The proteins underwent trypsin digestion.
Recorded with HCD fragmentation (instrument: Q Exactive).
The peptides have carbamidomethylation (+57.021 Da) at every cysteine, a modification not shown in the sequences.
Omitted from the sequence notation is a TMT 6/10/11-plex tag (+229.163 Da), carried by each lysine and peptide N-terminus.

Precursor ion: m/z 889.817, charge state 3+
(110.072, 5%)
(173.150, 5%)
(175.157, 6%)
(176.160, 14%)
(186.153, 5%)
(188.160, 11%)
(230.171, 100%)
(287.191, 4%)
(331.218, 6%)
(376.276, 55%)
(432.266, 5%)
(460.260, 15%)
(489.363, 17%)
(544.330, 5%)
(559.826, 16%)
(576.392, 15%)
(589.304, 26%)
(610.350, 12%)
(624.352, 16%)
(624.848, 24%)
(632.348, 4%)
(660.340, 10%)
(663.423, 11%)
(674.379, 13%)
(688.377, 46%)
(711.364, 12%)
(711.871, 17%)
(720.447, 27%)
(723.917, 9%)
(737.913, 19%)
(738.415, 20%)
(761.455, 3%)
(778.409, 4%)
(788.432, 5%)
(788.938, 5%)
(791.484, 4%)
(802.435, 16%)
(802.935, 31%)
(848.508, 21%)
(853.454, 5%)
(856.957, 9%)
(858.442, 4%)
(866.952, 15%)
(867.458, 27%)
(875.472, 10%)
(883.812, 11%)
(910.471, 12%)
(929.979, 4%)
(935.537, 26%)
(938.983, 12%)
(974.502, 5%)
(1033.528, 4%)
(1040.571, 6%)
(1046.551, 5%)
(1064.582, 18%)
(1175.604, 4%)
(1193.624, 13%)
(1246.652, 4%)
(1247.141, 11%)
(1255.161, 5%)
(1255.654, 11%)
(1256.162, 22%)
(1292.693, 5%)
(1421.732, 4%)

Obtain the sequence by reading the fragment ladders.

The 3+ precursor at m/z 889.817 corresponds to a neutral mass of 2666.429 Da.

Reading from the C-terminal end, the y series starts at water plus a proton (19.018):
y1 376.276: +357.258 = K(+229.16)
y2 489.363: +113.087 = L/I
y3 576.392: +87.029 = S
y4 663.423: +87.031 = S
y5 720.447: +57.024 = G
y6 791.484: +71.037 = A
y7 848.508: +57.024 = G
y8 935.537: +87.029 = S
y9 1064.582: +129.045 = E
y10 1193.624: +129.042 = E
y11 1292.693: +99.069 = V
Step from the final y ion to the whole peptide (MH+): 1374.74 = an unassigned stretch

The b series is read from the N-terminus and starts from a proton (1.007):
b1 331.218: +330.211 = T with the terminal +229.16
b2 460.260: +129.042 = E
b3 589.304: +129.044 = E
b4 660.340: +71.036 = A

Joining the ladders at b 660.340 and y 1292.693: 715.41 = an unassigned stretch

That gives TEEA(715.41 Da)VEESGAGSSLK; these steps do not settle the rest. Mass does not tell L from I, so L stands for either.

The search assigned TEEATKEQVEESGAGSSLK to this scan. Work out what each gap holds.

715.41 Da is TK[+229.1629]EQ, whose residues add up to 715.407.
Total: 2666.422 Da calculated, 2666.429 Da from the precursor.

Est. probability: 99%
Peak assignments:
376.276,y1
489.363,y2
576.392,y3
663.423,y4
720.447,y5
791.484,y6
848.508,y7
935.537,y8
1064.582,y9
1193.624,y10
1292.693,y11
331.218,b1
460.260,b2
589.304,b3
660.340,b4
559.826,b6 2+
624.352,b7 2+
688.377,b8 2+
737.913,b9 2+
802.435,b10 2+
866.952,b11 2+
910.471,b12 2+
938.983,b13 2+
974.502,b14 2+
1175.604,y10-H2O
858.442,b11-NH3 2+
929.979,b13-H2O 2+
432.266,a2
632.348,a4
883.812,prec-H2O 3+
230.171,cleaved tag
624.848,b7 2+ M+1
738.415,b9 2+ M+1
867.458,b11 2+ M+1